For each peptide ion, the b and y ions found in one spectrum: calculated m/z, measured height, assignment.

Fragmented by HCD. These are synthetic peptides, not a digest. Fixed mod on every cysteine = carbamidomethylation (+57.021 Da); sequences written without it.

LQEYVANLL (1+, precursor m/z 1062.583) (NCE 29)
[242.150,70] (b2),[245.186,8] (y2),[359.229,6] (y3),[371.193,93] (b3),[430.266,8] (y4)
[534.256,76] (b4),[633.324,47] (b5),[692.398,8] (y6),[704.361,40] (b6),[818.404,38] (b7)
[931.488,100] (b8)

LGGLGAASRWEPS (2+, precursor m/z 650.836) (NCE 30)
[106.050,3] (y1),[171.113,12] (b2),[203.103,100] (y2),[228.134,47] (b3),[332.145,1] (y3)
[341.218,7] (b4),[398.240,3] (b5),[469.277,3] (b6),[540.314,1] (b7),[549.788,5] (b11^2)
[598.315,2] (b12^2),[674.326,4] (y5),[761.358,16] (y6),[783.447,6] (b9),[832.395,28] (y7)
[903.432,16] (y8),[960.453,68] (y9),[969.526,6] (b10),[1073.537,4] (y10),[1098.569,49] (b11)
[1130.559,5] (y11),[1187.580,9] (y12)

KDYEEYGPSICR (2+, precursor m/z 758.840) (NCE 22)
[175.119,18] (y1),[244.129,27] (b2),[335.150,17] (y2),[407.193,15] (b3),[536.235,26] (b4)
[632.318,50] (y5),[665.278,43] (b5),[689.340,100] (y6),[828.341,49] (b6),[852.403,72] (y7)
[885.362,31] (b7),[981.446,45] (y8),[1273.552,44] (y10),[1388.579,74] (y11)

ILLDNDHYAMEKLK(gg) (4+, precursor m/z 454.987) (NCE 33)
[227.175,56] (b2),[261.156,63] (y1),[374.240,38] (y2),[455.286,9] (b4),[502.335,21] (y3)
[624.806,17] (y9^2),[631.377,20] (y4),[681.827,19] (y10^2),[739.341,100] (y11^2),[762.418,22] (y5)
[795.883,38] (y12^2),[833.455,41] (y6),[996.518,22] (y7)

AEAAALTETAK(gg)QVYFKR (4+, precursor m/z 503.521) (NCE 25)
[175.119,3] (y1),[201.087,51] (b2),[272.124,11] (b3),[303.214,2] (y2),[343.161,4] (b4)
[385.221,1] (y8^3),[414.198,5] (b5),[418.903,4] (y9^3),[420.740,1] (y6^2),[450.282,4] (y3)
[495.600,10] (y11^3),[527.282,10] (b6),[533.295,13] (y12^3),[541.809,10] (y7^2),[556.974,12] (y13^3)
[577.327,14] (y8^2),[580.653,11] (y14^3),[586.301,1] (b11^2),[604.332,20] (y15^3),[613.346,9] (y4)
[627.851,39] (y9^2),[647.346,2] (y16^3),[692.373,40] (y10^2),[712.414,4] (y5),[742.896,100] (y11^2)
[799.438,37] (y12^2),[834.957,42] (y13^2),[840.473,4] (y6),[870.476,8] (y14^2),[1082.611,1] (y7)

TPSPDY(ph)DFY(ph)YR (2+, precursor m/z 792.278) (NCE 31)
[175.119,22] (y1),[199.108,19] (b2),[286.140,7] (b3),[581.212,5] (y3),[649.712,100] (y8^2)
[693.228,26] (y9^2),[728.280,11] (y4),[741.754,18] (y10^2),[843.307,7] (y5),[1086.337,7] (y6)
[1201.364,10] (y7),[1298.417,21] (y8)

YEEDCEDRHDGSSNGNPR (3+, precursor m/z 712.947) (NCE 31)
[272.172,3] (y2),[293.113,39] (b2),[422.156,5] (b3),[443.236,1] (y4),[537.183,5] (b4)
[557.279,4] (y5),[598.779,20] (y11^2),[617.725,4] (b9^2),[644.311,6] (y6),[656.293,11] (y12^2)
[675.239,10] (b10^2),[703.749,3] (b11^2),[720.814,9] (y13^2),[731.343,4] (y7),[747.265,3] (b12^2)
[788.365,24] (y8),[800.829,32] (y14^2),[858.343,39] (y15^2),[903.391,10] (y9),[922.864,100] (y16^2)
[933.335,3] (b16^2),[941.283,2] (b7),[987.386,30] (y17^2),[1040.450,3] (y10),[1097.384,3] (b8)

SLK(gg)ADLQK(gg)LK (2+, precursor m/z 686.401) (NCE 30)
[147.113,12] (y1),[201.123,8] (b2),[260.197,11] (y2),[443.261,57] (b3),[502.335,16] (y3)
[514.298,10] (b4),[556.807,1] (b8^2),[586.343,85] (y8^2),[630.393,10] (y4),[642.885,9] (y9^2)
[742.409,4] (b6),[743.477,22] (y5),[858.504,47] (y6),[870.468,3] (b7),[929.541,100] (y7)
[1112.606,5] (b8),[1171.679,21] (y8),[1225.690,3] (b9)